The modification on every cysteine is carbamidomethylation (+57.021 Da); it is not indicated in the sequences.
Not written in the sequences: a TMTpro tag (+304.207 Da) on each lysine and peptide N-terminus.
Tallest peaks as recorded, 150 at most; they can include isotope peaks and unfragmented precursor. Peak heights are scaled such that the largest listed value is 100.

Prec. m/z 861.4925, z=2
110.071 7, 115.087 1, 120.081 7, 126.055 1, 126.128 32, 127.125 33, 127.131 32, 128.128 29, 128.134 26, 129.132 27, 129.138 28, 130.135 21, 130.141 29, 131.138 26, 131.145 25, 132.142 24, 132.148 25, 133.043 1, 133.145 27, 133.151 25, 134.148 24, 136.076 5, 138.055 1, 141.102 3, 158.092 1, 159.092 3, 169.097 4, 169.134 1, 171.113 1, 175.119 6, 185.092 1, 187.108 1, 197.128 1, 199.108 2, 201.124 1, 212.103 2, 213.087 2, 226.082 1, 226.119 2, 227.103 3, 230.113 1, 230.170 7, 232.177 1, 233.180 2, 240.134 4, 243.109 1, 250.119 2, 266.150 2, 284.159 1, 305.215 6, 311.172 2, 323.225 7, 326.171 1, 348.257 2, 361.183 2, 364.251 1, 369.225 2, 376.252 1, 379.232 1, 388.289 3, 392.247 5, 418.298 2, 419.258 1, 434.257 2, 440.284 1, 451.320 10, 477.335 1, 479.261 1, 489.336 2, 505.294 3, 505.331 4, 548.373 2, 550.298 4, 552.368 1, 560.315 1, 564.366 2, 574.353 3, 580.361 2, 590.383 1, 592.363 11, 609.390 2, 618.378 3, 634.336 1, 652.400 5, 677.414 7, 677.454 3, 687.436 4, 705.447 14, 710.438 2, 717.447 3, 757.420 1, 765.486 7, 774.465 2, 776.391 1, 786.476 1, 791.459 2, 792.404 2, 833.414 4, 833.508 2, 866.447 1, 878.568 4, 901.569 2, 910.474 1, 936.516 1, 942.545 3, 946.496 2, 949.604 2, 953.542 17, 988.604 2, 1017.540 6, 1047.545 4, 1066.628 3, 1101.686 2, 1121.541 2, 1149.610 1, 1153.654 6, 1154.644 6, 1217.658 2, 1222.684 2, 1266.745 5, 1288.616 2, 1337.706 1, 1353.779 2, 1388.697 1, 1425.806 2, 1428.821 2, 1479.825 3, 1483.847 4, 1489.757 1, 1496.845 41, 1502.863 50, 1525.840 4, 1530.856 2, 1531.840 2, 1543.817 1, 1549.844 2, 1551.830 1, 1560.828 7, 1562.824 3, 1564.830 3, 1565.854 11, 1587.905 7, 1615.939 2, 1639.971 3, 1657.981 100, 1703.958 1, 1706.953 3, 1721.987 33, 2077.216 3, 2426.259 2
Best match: SLSIPVSLLM[Oxidation]GER
Assignment confidence: fairly confident, 90%
Mods: oxidation on M10
Elemental formula: C69[13C]7H133N17[15N]2O23S
Precursor mass error: -0.8 ppm
Intensity explained: 55%
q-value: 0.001
From protein: Lysosomal alpha-glucosidase (Gaa, Q6P7A9)
Taxon: Rattus norvegicus
Order taken from the database: P5-V6, L9-M10, G11-E12
Ions assigned: 175.119 is y1 | 361.183 is y3 | 1017.540 is y9 | 1217.658 is y11 | 392.247 is b1 | 505.331 is b2 | 592.363 is b3 | 705.447 is b4 | 901.569 is b6 | 988.604 is b7 | 1101.686 is b8 | 158.092 is y1-NH3 | 757.420 is y7-CH4SO | 953.542 is y9-CH4SO | 1066.628 is y10-CH4SO | 1153.654 is y11-CH4SO | 1266.745 is y12-CH4SO | 574.353 is b3-H2O | 687.436 is b4-H2O | 364.251 is a1 | 477.335 is a2 | 564.366 is a3 | 677.454 is a4 | 1721.987 is prec | 305.215 is whole tag | 126.128 is reporter | 127.125 is reporter | 127.131 is reporter | 128.128 is reporter | 128.134 is reporter | 129.132 is reporter | 129.138 is reporter | 130.135 is reporter | 130.141 is reporter | 131.138 is reporter | 131.145 is reporter | 132.142 is reporter | 132.148 is reporter | 133.145 is reporter | 133.151 is reporter | 134.148 is reporter

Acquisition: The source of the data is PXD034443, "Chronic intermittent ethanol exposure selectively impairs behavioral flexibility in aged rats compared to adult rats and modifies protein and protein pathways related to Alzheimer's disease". Taxon: Rattus norvegicus. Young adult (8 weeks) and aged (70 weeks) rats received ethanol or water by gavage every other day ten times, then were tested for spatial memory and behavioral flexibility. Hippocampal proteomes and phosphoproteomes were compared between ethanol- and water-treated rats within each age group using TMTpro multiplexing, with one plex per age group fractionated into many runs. Sample conditions: material: hippocampus; time: young adult (8 weeks old at start); tmt mix: ethanol gavage and water gavage rats; fraction: 14. The protease here was trypsin. The mass spectrometer used for acquisition was Q Exactive HF.